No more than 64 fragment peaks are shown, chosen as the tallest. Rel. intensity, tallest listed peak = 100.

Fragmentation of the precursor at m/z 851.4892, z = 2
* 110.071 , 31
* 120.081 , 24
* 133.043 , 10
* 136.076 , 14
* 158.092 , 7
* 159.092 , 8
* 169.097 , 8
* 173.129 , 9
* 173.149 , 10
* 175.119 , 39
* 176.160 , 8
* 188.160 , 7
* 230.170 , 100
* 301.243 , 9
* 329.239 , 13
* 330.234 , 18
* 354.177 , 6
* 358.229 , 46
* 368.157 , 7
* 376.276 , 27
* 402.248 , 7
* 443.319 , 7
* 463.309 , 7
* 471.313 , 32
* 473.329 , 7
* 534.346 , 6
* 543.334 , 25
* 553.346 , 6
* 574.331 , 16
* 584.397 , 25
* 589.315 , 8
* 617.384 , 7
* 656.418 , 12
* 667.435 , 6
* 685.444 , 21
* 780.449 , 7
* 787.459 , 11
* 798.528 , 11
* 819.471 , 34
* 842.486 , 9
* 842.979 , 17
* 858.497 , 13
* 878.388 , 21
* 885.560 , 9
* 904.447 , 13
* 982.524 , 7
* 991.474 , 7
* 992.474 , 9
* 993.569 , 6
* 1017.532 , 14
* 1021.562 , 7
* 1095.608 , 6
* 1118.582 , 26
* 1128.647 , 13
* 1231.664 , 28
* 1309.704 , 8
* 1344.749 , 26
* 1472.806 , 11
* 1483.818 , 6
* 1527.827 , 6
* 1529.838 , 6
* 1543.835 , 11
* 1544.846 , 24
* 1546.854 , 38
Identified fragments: y1+ at 175.119 | y5+ at 574.331 | y8+ at 904.447 | y9+ at 1017.532 | y10+ at 1118.582 | y11+ at 1231.664 | y12+ at 1344.749 | b1+ at 358.229 | b2+ at 471.313 | b3+ at 584.397 | b4+ at 685.444 | b5+ at 798.528 | b6+ at 885.560 | b8+ at 1128.647 | y1-NH3+ at 158.092 | b4-H2O+ at 667.435 | a1+ at 330.234 | a2+ at 443.319 | p-H2O++ at 842.486 | p-NH3++ at 842.979 | cleaved tag at 230.170
Interpretation: [TMT6plex]-QLLTLSNELSQAR (confidence 99%)
Elemental formula: C70[13C]4H129N20[15N]O24
Precursor mass error: +0.9 ppm
Backbone bonds with an ion: 8 of 12
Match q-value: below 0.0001
Protein match: Ezrin (Ezr, P26040)
Position in protein: 530-542
Taxon: Mus musculus
Order not shown by the fragments: N7-E8, L9-A12

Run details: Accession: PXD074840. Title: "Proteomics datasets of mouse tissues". The sample was obtained from Mus musculus. The sample: strain: C57BL/6N; sex: male and female mixed in TMT set. Proteins were proteolysed with trypsin. Fragmentation: HCD; instrument: Orbitrap Exploris 240.